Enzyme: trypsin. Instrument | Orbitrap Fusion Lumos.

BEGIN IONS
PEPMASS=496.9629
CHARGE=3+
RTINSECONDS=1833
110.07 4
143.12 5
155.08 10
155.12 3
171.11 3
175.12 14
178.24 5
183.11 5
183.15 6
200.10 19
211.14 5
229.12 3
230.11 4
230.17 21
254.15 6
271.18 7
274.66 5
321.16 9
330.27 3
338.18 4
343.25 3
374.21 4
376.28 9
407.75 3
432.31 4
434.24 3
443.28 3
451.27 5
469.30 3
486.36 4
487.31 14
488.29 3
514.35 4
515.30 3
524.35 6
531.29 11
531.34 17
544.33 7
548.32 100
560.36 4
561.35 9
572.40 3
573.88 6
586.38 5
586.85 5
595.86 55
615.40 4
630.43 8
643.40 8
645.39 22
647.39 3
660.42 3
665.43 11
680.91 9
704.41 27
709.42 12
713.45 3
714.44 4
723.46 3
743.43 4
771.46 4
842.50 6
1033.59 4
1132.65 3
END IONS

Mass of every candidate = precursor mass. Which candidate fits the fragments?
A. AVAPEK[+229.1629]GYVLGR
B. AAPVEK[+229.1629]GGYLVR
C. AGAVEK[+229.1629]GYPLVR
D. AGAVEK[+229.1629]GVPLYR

The answer is D.

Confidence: 0.99
Fragment annotation:
- y1, 175.12
- y2, 338.18
- y3, 451.27
- y4, 548.32
- y4^2, 274.66
- y5, 647.39
- y6, 704.41
- y7^2, 531.34
- y8^2, 595.86
- y9^2, 645.39
- y10^2, 680.91
- y11^2, 709.42
- b3, 200.10
- b7, 842.50
- y2-17, 321.16
- y3-17, 434.24
- y4-17, 531.29
- y8-18^2, 586.85
- int AV-28, 143.12
- int AV, 171.11
- int PL-28, 183.15
- int PL, 211.14
- int VE, 229.12
- int GVP, 254.15
- int PLY, 374.21
- int EK[+229.1629]-18, 469.30
- int EK[+229.1629], 487.31
- int K[+229.1629]GV, 514.35
- int EK[+229.1629]G, 544.33
- int VEK[+229.1629], 586.38
- int VEK[+229.1629]G, 643.40
- intact tag, 230.17